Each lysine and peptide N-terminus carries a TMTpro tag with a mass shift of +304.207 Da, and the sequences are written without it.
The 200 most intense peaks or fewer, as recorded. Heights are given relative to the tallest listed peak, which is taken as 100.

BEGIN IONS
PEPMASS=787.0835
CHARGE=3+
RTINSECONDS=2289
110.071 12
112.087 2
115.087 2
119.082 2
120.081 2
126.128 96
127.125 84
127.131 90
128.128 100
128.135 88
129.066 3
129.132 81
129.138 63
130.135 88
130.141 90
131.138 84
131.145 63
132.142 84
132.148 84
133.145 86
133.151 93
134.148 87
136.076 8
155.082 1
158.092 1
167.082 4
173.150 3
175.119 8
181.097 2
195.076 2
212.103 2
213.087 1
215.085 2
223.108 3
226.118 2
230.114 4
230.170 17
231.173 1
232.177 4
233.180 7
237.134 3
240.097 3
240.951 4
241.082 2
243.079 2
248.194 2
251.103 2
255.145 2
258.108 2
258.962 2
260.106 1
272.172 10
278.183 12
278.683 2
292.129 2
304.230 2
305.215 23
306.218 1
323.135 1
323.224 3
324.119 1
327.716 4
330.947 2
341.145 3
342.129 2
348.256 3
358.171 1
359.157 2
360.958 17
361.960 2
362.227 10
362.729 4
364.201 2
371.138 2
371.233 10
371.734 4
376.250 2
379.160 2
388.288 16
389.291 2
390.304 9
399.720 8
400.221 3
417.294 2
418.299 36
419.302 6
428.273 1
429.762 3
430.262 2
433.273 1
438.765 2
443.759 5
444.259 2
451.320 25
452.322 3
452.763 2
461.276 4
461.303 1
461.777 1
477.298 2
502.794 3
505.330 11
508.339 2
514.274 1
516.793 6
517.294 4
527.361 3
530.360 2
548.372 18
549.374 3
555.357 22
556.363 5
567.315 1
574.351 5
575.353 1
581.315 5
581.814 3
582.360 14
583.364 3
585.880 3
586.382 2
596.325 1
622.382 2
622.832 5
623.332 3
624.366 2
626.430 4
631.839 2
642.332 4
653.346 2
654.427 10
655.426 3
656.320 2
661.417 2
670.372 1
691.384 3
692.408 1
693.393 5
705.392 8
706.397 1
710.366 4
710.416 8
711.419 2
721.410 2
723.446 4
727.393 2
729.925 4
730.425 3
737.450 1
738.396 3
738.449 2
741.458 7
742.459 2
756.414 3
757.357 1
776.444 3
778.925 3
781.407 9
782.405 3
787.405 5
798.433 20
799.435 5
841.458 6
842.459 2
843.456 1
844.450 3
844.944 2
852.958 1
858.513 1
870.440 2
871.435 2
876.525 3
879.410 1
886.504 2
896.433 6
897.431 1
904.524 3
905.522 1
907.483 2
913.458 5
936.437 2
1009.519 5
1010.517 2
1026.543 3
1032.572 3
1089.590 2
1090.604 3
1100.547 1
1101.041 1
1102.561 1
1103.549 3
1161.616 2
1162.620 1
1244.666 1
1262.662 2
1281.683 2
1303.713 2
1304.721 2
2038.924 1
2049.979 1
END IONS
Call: IHVSYQETQQMQMK - near certain, 99%
Modifications: only the fixed ones | Chemical formula: C90[13C]14H169N23[15N]4O30S2 | Monoisotopic mass: 2358.2321 Da | Backbone bonds with an ion: 12 of 13 | Organism: Homo sapiens | Measured neutral mass: 2358.229 Da | Order taken from the database: none
Ion assignments:
451.320  y(1)
582.360  y(2)
710.416  y(3)
841.458  y(4)
418.299  b(1)
555.357  b(2)
278.183  b(2)^2
654.427  b(3)
327.716  b(3)^2
741.458  b(4)
371.233  b(4)^2
904.524  b(5)
452.763  b(5)^2
1032.572  b(6)
516.793  b(6)^2
1161.616  b(7)
581.315  b(7)^2
1262.662  b(8)
631.839  b(8)^2
692.408  y(3)-H2O
693.393  y(3)-NH3
723.446  b(4)-H2O
362.227  b(4)-H2O^2
886.504  b(5)-H2O
443.759  b(5)-H2O^2
1244.666  b(8)-H2O
622.832  b(8)-H2O^2
390.304  a(1)
527.361  a(2)
626.430  a(3)
876.525  a(5)
781.407  precursor-NH3^3
212.103  internal TQ-H2O
223.108  internal SY-CO
230.114  internal TQ
237.134  internal HV
240.097  internal QE-H2O
251.103  internal SY
258.108  internal QE
260.106  internal QM
292.129  internal YQ
341.145  internal QET-H2O
358.171  internal TQQ
359.157  internal QET
379.160  internal SYQ
110.071  H immonium
136.076  Y immonium
305.215  tag ion
126.128  tag reporter
127.125  tag reporter
127.131  tag reporter
128.128  tag reporter
128.135  tag reporter
129.132  tag reporter
129.138  tag reporter
130.135  tag reporter
130.141  tag reporter
131.138  tag reporter
131.145  tag reporter
132.142  tag reporter
132.148  tag reporter
133.145  tag reporter
133.151  tag reporter
134.148  tag reporter
278.683  b(2)^2+i
306.218  tag ion+i
362.729  b(4)-H2O^2+i
371.734  b(4)^2+i
419.302  b(1)+i
444.259  b(5)-H2O^2+i
452.322  y(1)+i
517.294  b(6)^2+i
556.363  b(2)+i
581.814  b(7)^2+i
583.364  y(2)+i
623.332  b(8)-H2O^2+i
655.426  b(3)+i
711.419  y(3)+i
742.459  b(4)+i
842.459  y(4)+i
843.456  y(4)+2i
905.522  b(5)+i
1162.620  b(7)+i

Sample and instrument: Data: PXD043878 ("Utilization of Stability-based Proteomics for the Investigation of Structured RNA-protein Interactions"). The sample originates from Homo sapiens. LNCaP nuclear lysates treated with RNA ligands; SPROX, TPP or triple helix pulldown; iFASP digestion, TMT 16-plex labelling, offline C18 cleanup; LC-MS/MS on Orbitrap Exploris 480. Experimental condition: strain: LNCaP; material: nuclear lysate. Digestion: trypsin. Measured on Orbitrap Exploris 480 (HCD).